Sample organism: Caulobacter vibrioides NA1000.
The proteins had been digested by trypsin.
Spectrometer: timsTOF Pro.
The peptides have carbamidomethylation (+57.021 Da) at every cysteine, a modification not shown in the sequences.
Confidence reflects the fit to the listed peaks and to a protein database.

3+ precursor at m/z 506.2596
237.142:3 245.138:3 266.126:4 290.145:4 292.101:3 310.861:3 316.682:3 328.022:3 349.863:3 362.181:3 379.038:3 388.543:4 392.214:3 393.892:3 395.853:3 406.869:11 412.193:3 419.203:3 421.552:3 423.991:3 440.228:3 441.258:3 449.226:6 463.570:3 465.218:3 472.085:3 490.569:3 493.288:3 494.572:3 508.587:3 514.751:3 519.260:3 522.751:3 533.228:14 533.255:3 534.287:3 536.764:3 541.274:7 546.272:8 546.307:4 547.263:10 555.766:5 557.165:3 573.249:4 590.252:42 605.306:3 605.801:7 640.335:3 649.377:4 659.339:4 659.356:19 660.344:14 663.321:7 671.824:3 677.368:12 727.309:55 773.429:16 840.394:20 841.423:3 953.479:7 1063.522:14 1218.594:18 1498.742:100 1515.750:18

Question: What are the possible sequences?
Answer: QAVHQILHGQDDR
Match confidence: 99%

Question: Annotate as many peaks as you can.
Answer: 266.13 -> internal-HQ, 290.15 -> y(2), 406.87 -> y(10)+++, 412.19 -> y(7)-NH3++, 419.20 -> b(4)-NH3, 463.57 -> y(12)+++, 533.23 -> y(4), 541.27 -> y(9)++, 546.27 -> b(5)-H2O, 547.26 -> b(5)-NH3, 590.25 -> y(5), 605.31 -> b(11)-H2O++, 605.80 -> b(11)-NH3++, 649.38 -> a(6), 659.34 -> y(11)++, 659.36 -> b(6)-H2O, 660.34 -> b(6)-NH3, 663.32 -> b(12)-NH3++, 671.82 -> b(12)++, 677.37 -> b(6), 727.31 -> y(6), 773.43 -> b(7)-NH3, 840.39 -> y(7), 953.48 -> y(8), 1063.52 -> y(9)-H2O, 1218.59 -> y(10)